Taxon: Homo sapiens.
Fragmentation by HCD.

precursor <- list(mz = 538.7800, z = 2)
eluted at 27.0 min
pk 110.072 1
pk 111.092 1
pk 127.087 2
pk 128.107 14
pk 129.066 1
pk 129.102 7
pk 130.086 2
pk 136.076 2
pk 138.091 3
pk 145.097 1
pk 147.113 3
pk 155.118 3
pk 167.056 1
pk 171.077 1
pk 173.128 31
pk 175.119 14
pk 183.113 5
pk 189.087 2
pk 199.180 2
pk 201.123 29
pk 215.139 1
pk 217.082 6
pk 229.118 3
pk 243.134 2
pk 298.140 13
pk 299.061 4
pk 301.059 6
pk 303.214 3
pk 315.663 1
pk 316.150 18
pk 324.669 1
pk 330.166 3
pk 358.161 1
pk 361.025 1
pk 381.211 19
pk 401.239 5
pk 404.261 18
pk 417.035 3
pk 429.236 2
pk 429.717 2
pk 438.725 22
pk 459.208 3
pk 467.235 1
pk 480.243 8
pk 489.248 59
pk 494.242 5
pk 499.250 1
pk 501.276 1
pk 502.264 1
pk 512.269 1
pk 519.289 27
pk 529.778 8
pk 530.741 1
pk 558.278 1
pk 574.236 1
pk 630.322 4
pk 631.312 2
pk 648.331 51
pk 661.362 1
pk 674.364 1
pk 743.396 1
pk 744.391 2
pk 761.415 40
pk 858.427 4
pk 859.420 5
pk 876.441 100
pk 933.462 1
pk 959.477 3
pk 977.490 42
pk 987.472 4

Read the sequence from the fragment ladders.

The precursor at m/z 538.7800, charge 2+, has a neutral mass of 1075.545 Da.

y series, reading in from the C-terminus, initial value water plus a proton (19.018):
y1 175.119: +156.101 = R
y2 303.214: +128.095 = K
y3 404.261: +101.047 = T
y4 519.289: +115.028 = D
y5 648.331: +129.042 = E
y6 761.415: +113.084 = L/I
y7 876.441: +115.026 = D
y8 977.490: +101.049 = T
Subtracting the last y ion from MH+: 99.06 = V

b ladder from the N-terminus, baseline proton = 1.007:
b2 201.123: +200.116 = a gap that could be L/I + S, or T + V
b3 316.150: +115.027 = D
b4 429.236: +113.086 = L/I
b5 558.278: +129.042 = E

The match is VTDLEDTKR (calculated mass 1075.551 Da). The steps do not tell L from I, so the letters chosen there are not shown by the ladders.

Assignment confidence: probable
Ion assignments: a2 173.128, y1 175.119, b2-H2O 183.113, internal TD-CO 189.087, b2 201.123, internal LE-CO 215.139, internal TD 217.082, internal DL 229.118, internal LE 243.134, b3-H2O 298.140, y2 303.214, y5-H2O++ 315.663, b3 316.150, y5++ 324.669, internal TDL 330.166, internal DLE 358.161, y6++ 381.211, a4 401.239, y3 404.261, b4 429.236, y7-H2O++ 429.717, y7++ 438.725, internal TDLE 459.208, y8-H2O++ 480.243, y8++ 489.248, y4-H2O 501.276, y4-NH3 502.264, y4 519.289, parent-H2O++ 529.778, b5 558.278, y5-H2O 630.322, y5 648.331, y6-NH3 744.391, y6 761.415, y7-H2O 858.427, y7-NH3 859.420, y7 876.441, y8-H2O 959.477, y8 977.490